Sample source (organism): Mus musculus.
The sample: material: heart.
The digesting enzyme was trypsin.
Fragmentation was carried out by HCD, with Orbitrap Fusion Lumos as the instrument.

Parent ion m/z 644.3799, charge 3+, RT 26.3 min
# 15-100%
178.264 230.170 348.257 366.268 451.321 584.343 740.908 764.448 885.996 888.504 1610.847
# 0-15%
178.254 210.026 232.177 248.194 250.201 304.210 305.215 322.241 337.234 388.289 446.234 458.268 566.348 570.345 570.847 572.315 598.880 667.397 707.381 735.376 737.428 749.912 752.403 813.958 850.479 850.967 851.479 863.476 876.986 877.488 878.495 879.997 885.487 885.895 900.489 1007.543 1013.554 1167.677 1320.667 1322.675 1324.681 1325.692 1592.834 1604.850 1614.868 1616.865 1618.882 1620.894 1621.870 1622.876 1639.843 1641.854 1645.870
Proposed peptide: (tmtpro)-H(ox)GGYK(tmtpro)PTDK(tmtpro) (confidence 0.90)
Mods: a TMTpro tag on the N-terminus, oxidation on H1, a TMTpro tag on K5 and a TMTpro tag on K9 | Calculated mass: 1930.1094 Da | Precursor error: +4.4 ppm | Backbone bonds with an ion: 7 of 8 | Source protein: Creatine kinase M-type (Ckm, P07310) | Organism: Mus musculus | Residues whose order the peaks leave open: none
Assignments: 305.215 -> tag ion, 451.321 -> y1, 458.268 -> b1, 566.348 -> y2, 572.315 -> b3, 584.343 -> b5(2+), 598.880 -> y5(2+), 667.397 -> y3, 707.381 -> a4, 735.376 -> b4, 737.428 -> y8(2+), 740.908 -> b8(2+), 764.448 -> y4, 1167.677 -> b5